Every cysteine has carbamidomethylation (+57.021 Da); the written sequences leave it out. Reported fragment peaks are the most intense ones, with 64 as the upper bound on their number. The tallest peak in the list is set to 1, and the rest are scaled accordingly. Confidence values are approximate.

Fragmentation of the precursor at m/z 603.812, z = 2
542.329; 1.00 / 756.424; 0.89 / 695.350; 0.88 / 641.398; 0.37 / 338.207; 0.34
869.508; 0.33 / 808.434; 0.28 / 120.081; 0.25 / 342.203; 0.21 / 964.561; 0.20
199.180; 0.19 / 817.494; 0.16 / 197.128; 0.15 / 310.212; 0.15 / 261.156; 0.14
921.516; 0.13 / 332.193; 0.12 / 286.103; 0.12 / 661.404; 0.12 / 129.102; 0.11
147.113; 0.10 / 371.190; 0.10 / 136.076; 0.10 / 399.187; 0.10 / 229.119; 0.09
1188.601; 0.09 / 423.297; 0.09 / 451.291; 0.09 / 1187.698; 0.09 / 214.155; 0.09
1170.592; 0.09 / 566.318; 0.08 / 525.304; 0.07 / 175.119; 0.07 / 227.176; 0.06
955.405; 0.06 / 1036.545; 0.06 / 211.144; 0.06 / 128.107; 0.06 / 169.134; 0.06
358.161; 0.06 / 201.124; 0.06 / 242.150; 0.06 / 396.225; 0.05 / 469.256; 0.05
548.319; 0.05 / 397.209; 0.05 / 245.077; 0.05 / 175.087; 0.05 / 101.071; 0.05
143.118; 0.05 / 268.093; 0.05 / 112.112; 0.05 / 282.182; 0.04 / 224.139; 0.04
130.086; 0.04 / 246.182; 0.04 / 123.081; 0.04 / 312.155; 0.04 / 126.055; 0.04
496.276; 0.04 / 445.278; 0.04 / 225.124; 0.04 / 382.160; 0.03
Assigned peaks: 175.119 [y1 +R]; 469.256 [y3 +FF]; 695.350 [y5 +PE]; 808.434 [y6 +L]; 921.516 [y7 +I]; 1036.545 [y8 +D]; 286.103 [b2 +(ac)-QD]; 399.187 [b3 +I]; 268.093 [b2-H2O]; 382.160 [b3-NH3]; 371.190 [a3]; 342.203 [internal-DIL]; 101.071 [immonium Q]; 120.081 [immonium F]
Best hit: (ac)-QDILPEFFR [fairly confident]
Theoretical neutral mass: 1205.6081 Da | Matched intensity: 27% | Bonds covered: 6 of 8 | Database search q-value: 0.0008 | Measured neutral mass: 1205.609 Da | Stretches of unproven order: P5-E6

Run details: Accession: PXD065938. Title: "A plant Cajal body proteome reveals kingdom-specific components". The biological material was derived from Nicotiana benthamiana. The sample: material: leaf nuclear fractions and isolated Cajal bodies; extract: fluorescence-activated sorted nuclei and particles, crosslink reversed; method: label-free, Orbitrap Exploris 480, top20 HCD; pooled peak list. Protease for the digest: trypsin. The software merged each recognised isotope cluster into one peak at charge 1.